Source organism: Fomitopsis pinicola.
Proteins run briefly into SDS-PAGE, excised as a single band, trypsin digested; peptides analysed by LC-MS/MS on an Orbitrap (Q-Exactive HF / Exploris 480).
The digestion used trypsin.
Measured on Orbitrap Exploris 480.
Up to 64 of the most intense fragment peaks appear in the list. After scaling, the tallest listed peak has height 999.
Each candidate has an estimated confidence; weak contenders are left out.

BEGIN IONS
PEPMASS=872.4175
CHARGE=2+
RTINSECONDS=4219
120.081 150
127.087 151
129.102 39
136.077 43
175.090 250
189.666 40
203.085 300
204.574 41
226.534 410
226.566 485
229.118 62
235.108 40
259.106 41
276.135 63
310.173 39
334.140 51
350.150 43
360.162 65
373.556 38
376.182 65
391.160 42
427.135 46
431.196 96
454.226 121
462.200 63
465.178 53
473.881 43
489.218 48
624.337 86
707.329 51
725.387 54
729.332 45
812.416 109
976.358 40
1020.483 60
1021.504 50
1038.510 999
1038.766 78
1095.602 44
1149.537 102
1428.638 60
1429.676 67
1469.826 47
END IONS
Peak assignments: 120.081 [immonium F], 129.102 [y1-H2O], 136.077 [immonium Y], 175.090 [a2], 203.085 [b2], 229.118 [ID internal], 276.135 [FQ internal], 310.173 [y2], 391.160 [DFQ internal], 431.196 [b4], 454.226 [y4], 624.337 [y6], 725.387 [y7], 812.416 [y8], 1020.483 [y10-H2O], 1021.504 [y10-NH3], 1038.510 [y10], 1149.537 [y11-NH3], 1428.638 [y13]
Leading candidate: AMIDFQPESTGLGSYK [0.99]
Chemical formula: C77H118N18O26S; Calculated monoisotopic mass: 1742.8185 Da; Intensity explained: 57%; Bonds covered: 9 of 15; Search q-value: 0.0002